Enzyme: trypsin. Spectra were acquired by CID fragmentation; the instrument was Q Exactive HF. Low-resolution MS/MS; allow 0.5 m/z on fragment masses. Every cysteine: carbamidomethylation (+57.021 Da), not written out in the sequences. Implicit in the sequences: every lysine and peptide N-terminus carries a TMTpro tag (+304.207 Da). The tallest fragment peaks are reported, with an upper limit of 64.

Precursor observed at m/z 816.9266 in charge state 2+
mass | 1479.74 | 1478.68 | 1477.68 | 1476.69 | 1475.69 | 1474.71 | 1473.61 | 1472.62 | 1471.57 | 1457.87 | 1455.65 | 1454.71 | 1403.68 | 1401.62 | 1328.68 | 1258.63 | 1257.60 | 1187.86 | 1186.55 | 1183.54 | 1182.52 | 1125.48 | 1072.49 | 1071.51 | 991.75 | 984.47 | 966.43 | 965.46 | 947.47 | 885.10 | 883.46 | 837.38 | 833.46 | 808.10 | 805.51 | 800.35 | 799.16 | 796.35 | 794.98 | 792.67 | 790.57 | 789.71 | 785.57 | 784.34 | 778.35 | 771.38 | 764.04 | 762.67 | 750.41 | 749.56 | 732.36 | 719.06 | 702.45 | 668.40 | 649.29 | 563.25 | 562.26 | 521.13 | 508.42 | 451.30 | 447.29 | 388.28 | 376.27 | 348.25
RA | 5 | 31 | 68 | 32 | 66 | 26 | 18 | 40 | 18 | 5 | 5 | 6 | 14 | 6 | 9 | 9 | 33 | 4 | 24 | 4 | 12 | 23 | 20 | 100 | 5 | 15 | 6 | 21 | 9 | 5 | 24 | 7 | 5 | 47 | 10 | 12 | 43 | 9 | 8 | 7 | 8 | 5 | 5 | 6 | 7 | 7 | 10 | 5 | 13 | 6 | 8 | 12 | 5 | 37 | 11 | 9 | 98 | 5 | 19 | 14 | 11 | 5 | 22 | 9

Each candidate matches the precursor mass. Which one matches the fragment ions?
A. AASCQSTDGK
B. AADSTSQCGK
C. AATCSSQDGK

Candidate B: AADSTSQCGK. Counting the matched b and y ions gives 8 for A, 18 for B and 9 for C.

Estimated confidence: 0.99
Identified fragments: 348.25 [a1], 376.27 [b1], 447.29 [b2], 451.30 [y1], 508.42 [y2], 562.26 [b3], 563.25 [b3 iso1], 649.29 [b4], 668.40 [y3], 732.36 [b5-18], 750.41 [b5], 778.35 [y4-18], 796.35 [y4], 808.10 [precursor-18^2], 837.38 [b6], 883.46 [y5], 947.47 [b7-18], 965.46 [b7], 984.47 [y6], 1071.51 [y7], 1072.49 [y7 iso1], 1125.48 [b8], 1182.52 [b9], 1183.54 [b9 iso1], 1186.55 [y8], 1257.60 [y9], 1258.63 [y9 iso1]